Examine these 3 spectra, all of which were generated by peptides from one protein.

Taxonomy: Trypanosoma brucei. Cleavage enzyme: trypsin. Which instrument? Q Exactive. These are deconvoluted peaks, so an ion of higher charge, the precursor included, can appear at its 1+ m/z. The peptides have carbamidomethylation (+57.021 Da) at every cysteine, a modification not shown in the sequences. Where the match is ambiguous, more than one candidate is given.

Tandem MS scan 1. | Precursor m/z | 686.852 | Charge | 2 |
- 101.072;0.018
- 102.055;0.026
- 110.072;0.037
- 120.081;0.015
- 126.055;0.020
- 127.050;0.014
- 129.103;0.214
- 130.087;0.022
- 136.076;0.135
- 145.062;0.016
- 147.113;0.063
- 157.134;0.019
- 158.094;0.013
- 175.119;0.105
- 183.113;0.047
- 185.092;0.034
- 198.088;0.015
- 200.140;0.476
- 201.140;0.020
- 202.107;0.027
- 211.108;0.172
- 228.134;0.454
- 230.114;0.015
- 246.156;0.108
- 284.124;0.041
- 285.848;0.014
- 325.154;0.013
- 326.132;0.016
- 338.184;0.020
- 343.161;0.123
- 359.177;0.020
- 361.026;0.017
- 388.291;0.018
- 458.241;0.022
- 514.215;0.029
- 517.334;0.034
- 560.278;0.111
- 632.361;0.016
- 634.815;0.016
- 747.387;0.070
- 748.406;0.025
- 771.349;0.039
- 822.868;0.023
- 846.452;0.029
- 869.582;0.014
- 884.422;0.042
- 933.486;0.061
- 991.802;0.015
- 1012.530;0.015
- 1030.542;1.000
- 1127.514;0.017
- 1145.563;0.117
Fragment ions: 147.113 [y1 +K]; 388.291 [y3 +KL]; 517.334 [y4 +E]; 632.361 [y5 +D]; 747.387 [y6 +D]; 846.452 [y7 +V]; 933.486 [y8 +S]; 1030.542 [y9 +P]; 1145.563 [y10 +D]; 228.134 [b2 +NL]; 343.161 [b3 +D]; 129.103 [y1-H2O]; 130.087 [y1-NH3]; 458.241 [y8-H2O(2+)]; 1012.530 [y9-H2O]; 211.108 [b2-NH3]; 325.154 [b3-H2O]; 326.132 [b3-NH3]; 200.140 [a2]; 185.092 [internal-PS]; 514.215 [internal-PSVDD]; 102.055 [imm. E]
Suggested sequence: NLDPSVDDEKLK
Assignment confidence: very high

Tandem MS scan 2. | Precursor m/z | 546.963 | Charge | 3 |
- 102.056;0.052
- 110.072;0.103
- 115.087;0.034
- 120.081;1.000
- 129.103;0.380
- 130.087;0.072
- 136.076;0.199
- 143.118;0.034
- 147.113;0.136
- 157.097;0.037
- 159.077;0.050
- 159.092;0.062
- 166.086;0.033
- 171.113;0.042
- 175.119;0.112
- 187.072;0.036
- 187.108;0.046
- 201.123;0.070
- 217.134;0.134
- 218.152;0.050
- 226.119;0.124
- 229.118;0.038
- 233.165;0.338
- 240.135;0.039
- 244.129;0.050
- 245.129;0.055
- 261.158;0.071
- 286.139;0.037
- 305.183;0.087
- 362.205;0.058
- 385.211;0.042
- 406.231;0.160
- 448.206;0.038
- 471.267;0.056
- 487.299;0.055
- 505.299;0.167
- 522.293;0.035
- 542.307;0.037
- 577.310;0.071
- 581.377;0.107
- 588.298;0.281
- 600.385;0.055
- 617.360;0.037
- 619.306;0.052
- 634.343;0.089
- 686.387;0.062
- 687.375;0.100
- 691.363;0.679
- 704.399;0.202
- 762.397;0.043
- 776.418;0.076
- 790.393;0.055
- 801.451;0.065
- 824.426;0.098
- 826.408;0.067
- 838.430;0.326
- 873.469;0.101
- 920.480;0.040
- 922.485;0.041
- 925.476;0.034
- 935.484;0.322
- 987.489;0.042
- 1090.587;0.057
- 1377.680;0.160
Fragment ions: 147.113 [y1 +K]; 218.152 [y2 +A]; 305.183 [y3 +S]; 406.231 [y4 +T]; 505.299 [y5 +V]; 634.343 [y6 +E]; 691.363 [y7 +G]; 838.430 [y8 +F]; 935.484 [y9 +P]; 617.360 [b5]; 704.399 [b6 +S]; 801.451 [b7 +P]; 129.103 [y1-H2O]; 130.087 [y1-NH3]; 201.123 [y2-NH3]; 686.387 [b6-H2O]; 687.375 [b6-NH3]; 159.077 [internal-SA]; 187.072 [internal-GE]; 217.134 [internal-PF-CO]; 229.118 [internal-EV]; 245.129 [internal-PF]; 286.139 [internal-GEV]; 102.056 [imm. E]; 120.081 [imm. F]
Suggested sequence: LKEVFSPFGEVTSAK
Assignment confidence: very high

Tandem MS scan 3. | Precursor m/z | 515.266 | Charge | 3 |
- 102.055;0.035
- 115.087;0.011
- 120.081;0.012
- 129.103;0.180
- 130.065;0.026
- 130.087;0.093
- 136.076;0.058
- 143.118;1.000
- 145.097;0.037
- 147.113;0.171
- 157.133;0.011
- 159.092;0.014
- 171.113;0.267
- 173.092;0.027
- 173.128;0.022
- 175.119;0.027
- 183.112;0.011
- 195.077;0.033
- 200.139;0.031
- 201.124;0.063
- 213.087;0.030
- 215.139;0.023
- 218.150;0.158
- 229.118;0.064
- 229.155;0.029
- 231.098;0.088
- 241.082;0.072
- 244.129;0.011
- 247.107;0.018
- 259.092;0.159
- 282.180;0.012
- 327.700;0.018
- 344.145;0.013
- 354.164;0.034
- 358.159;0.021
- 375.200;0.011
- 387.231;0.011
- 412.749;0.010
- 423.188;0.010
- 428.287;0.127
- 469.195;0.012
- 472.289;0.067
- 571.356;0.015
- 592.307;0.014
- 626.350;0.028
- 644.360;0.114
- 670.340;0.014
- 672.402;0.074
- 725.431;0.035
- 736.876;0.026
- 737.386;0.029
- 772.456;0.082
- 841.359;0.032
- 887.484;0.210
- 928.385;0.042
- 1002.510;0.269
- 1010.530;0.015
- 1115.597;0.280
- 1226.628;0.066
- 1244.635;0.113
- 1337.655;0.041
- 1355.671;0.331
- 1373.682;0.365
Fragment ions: 147.113 [y1 +K]; 218.150 [y2 +A]; 428.287 [y4 +PL]; 644.360 [y6 +ES]; 772.456 [y7 +K]; 887.484 [y8 +D]; 1002.510 [y9 +D]; 1115.597 [y10 +L]; 1244.635 [y11 +E]; 1373.682 [y12 +E]; 736.876 [y13(2+) +V]; 171.113 [b2 +AV]; 129.103 [y1-H2O]; 130.087 [y1-NH3]; 200.139 [y2-H2O]; 201.124 [y2-NH3]; 626.350 [y6-H2O]; 1226.628 [y11-H2O]; 1355.671 [y12-H2O]; 143.118 [a2]; 229.118 [internal-VE]; 231.098 [internal-EE-CO]; 241.082 [internal-EE-H2O]; 244.129 [internal-DK]; 259.092 [internal-EE]; 282.180 [internal-PLA]; 344.145 [internal-LDD]; 358.159 [internal-VEE]; 102.055 [imm. E]
Suggested sequence: AVEELDDKESPLAK
Assignment confidence: very high

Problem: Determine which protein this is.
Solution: Polyadenylate-binding protein (Tb09.211.2150, Q38DU2).

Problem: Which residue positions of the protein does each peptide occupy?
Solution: NLDPSVDDEKLK (190-201), LKEVFSPFGEVTSAK (200-214), AVEELDDKESPLAK (240-253).

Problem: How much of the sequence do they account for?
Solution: The sequence coverage is 39 of 555 residues, equal to 7%.